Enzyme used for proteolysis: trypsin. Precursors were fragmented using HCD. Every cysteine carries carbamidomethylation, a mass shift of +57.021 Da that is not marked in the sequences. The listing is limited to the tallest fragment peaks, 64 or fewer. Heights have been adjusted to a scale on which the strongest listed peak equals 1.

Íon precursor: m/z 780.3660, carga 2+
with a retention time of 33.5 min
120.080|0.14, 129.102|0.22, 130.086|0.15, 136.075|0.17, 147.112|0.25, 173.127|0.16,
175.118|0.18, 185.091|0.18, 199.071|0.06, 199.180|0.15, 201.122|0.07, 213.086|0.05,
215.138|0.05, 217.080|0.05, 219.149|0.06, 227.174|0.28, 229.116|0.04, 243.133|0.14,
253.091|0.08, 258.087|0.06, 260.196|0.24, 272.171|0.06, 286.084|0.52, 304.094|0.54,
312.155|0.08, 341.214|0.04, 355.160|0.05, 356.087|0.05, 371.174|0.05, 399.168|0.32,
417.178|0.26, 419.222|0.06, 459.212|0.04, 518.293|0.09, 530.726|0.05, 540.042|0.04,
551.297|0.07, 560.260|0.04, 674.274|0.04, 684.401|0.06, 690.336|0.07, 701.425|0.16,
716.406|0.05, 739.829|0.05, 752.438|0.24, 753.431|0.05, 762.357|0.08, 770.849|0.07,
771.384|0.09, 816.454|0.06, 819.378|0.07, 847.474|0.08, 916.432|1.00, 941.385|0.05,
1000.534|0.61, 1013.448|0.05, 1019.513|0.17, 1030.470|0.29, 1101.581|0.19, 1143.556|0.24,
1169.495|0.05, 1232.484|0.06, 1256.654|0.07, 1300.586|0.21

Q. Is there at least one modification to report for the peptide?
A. Yes, as follows: carbamylation on the N-terminus.

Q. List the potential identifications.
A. (carb)-EMILNPEGDVNSAK
Chance of being right: 0.99
Also possible: none found

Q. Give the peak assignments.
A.
147.112	y1 +K
419.222	y4 +NSA
518.293	y5 +V
690.336	y7 +GD
819.378	y8 +E
916.432	y9 +P
1030.470	y10 +N
1143.556	y11 +L
304.094	b2 +(carb)-EM
417.178	b3 +I
129.102	y1-18
130.086	y1-17
201.122	y2-17
1013.448	y10-17
286.084	b2-18
399.168	b3-18
199.180	internal IL-28
227.174	internal IL
341.214	internal ILN

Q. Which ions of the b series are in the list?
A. b2 and b3.